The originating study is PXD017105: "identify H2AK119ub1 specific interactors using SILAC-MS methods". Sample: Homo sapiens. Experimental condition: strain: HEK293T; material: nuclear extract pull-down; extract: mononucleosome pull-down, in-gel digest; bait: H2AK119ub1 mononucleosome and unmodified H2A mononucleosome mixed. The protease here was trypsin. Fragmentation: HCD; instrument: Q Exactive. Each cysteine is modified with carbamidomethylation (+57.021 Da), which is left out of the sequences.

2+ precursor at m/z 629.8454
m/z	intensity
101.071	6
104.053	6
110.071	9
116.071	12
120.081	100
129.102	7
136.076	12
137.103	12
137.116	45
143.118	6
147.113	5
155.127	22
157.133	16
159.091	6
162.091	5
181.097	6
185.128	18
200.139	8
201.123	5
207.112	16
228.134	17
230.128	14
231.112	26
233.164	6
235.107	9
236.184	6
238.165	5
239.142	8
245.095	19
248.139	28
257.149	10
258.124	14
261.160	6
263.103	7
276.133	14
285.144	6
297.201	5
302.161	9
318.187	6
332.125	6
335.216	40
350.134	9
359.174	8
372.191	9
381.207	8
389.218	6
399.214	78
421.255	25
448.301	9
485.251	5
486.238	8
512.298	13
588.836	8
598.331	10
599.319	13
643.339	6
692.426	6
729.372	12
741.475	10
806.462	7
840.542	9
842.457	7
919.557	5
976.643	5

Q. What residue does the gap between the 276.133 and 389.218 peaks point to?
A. Observed difference: 113.085. Matching residue: leucine or isoleucine (L/I). Residue mass: 113.084.

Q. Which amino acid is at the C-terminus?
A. Lysine, K.

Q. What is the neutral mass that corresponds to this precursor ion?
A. M = (m/z − 1.00728) × 2 = 1257.676 Da.

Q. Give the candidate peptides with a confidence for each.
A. QFINLMLPM[Oxidation]K[Label:13C(6)15N(2)]
Posterior probability: 0.99

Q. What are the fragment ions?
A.
imm F: 120.081
y3: 399.214
y1-H2O: 137.116
y3-CH4SO: 335.216
a2: 248.139
y1: 155.127
internal-PM[Oxidation]: 245.095
internal-IN: 228.134
b2: 276.133
b2-H2O: 258.124
b5-NH3: 599.319
y4: 512.298
b6-H2O: 729.372
b5-H2O: 598.331
y2: 302.161
b3-NH3: 372.191
y4-CH4SO: 448.301
internal-IN-CO: 200.139
internal-NLM: 359.174
y3-H2O: 381.207
b4-NH3: 486.238
b7-H2O: 842.457
y7-CH4SO: 806.462
a1: 101.071
imm M: 104.053
internal-FI-CO: 233.164
internal-FI: 261.160
y5: 643.339
b3: 389.218
y6-CH4SO: 692.426
b4-H2O: 485.251
y2-CH4SO: 238.165